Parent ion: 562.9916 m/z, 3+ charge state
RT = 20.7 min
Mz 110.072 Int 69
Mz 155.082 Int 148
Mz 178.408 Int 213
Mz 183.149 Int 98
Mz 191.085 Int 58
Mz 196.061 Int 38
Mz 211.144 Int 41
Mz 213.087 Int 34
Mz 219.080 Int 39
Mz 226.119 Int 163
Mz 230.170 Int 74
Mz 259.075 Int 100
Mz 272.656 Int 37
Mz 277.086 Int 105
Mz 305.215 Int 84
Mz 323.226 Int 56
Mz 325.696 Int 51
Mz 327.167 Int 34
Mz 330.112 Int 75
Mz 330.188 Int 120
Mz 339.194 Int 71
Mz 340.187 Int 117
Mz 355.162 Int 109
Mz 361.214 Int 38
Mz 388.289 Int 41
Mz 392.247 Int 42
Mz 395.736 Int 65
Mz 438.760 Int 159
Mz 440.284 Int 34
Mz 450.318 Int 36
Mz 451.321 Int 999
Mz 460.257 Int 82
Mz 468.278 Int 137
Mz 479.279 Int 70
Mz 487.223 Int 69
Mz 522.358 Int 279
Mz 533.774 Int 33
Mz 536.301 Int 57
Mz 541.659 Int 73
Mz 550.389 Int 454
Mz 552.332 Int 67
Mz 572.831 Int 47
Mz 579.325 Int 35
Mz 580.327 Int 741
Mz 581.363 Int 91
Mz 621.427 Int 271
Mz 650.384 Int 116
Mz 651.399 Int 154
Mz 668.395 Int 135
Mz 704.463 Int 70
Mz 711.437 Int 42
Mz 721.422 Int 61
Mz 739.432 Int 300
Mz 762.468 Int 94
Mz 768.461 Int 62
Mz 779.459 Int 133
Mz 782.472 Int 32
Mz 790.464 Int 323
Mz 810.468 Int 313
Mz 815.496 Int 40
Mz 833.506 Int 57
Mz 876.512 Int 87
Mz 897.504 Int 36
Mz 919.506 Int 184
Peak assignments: 451.32: y1 +K[+304.2071]; 550.39: y2 +V; 621.43: y3 +A; 768.46: y4 +M[+15.9949]; 897.50: y5 +E; 392.25: b1 +[+304.2071]-S; 479.28: b2 +S; 580.33: b3 +T; 790.46: b5 +PI; 919.51: b6 +E; 704.46: y4-CH4SO; 833.51: y5-CH4SO; 552.33: a3; 762.47: a5; 541.66: parent-CH4SO+++; 183.15: internal PI-CO; 191.09: internal M[+15.9949]A-CO; 211.14: internal PI; 219.08: internal M[+15.9949]A; 259.08: internal EM[+15.9949]-H2O; 277.09: internal EM[+15.9949]; 340.19: internal PIE; 487.22: internal PIEM[+15.9949]; 305.22: tag ion
Rank 1: [+304.2071]-SSTPIEM[+15.9949]AVK[+304.2071]
Probability: 99%
Molecular formula: C61[13C]14H129N13[15N]4O23S
Calculated monoisotopic mass: 1685.9519 Da
Matched intensity: 53%
Neutral mass: 1685.953 Da

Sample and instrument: Species: Homo sapiens. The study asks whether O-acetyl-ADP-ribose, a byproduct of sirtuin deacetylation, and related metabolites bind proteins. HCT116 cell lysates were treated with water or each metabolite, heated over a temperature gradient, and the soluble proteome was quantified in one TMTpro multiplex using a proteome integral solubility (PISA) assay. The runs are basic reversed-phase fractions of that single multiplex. Experimental condition: strain: HCT116; material: cell lysate; extract: soluble fraction after 48-58 °C heat gradient; multiplexed treatments: water control, O-acetyl-ADP-ribose, ADP-ribose, nicotinamide, NAD, AMP (1 mM each). Proteins were subjected to digestion with trypsin. Instrument = Orbitrap Fusion Lumos; fragmentation = HCD.